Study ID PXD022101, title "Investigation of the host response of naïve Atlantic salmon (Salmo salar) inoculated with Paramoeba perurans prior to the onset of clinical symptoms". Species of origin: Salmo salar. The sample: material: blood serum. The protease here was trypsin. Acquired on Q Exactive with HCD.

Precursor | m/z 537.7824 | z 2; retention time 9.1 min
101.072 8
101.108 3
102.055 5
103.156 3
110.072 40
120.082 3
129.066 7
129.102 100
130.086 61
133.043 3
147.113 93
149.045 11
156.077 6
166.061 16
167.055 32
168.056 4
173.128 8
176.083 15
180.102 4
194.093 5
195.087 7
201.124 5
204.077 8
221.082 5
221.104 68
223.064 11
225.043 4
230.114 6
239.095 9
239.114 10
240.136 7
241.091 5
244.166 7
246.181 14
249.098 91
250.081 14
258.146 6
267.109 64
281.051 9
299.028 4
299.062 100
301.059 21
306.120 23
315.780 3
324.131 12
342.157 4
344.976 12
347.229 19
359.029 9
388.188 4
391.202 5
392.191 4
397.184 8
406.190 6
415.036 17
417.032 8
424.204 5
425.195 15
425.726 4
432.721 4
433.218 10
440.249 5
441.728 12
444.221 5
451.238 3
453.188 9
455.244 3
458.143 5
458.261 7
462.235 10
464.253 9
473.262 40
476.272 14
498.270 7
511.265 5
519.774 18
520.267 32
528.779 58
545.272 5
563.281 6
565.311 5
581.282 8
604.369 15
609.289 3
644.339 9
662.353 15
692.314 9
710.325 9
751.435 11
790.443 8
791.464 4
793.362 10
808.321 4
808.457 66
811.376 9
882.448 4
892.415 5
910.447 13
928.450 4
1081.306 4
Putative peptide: EHGFKETVK
Match confidence: almost certain, 99%
Next best: nothing close
PTMs: none
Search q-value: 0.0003
Measured neutral mass: 1073.550 Da
Order not fixed by the main ion series: none
Ion assignments: 101.108 -> K immonium | 102.055 -> a1 | 110.072 -> H immonium | 120.082 -> F immonium | 129.102 -> y1-H2O | 130.086 -> y1-NH3 | 147.113 -> y1 | 173.128 -> int TV-CO | 195.087 -> int HG | 201.124 -> int TV | 239.114 -> a2 | 240.136 -> int KE-H2O | 246.181 -> y2 | 249.098 -> b2-H2O | 258.146 -> int KE | 267.109 -> b2 | 306.120 -> b3-H2O | 324.131 -> b3 | 342.157 -> int HGF | 347.229 -> y3 | 406.190 -> b7-H2O++ | 453.188 -> b4-H2O | 458.261 -> y4-H2O | 462.235 -> int GFKE | 464.253 -> y8-H2O++ | 473.262 -> y8++ | 476.272 -> y4 | 528.779 -> parent-H2O++ | 581.282 -> b5-H2O | 604.369 -> y5 | 710.325 -> b6-H2O | 751.435 -> y6 | 790.443 -> y7-H2O | 808.457 -> y7 | 811.376 -> b7-H2O | 910.447 -> b8-H2O | 928.450 -> b8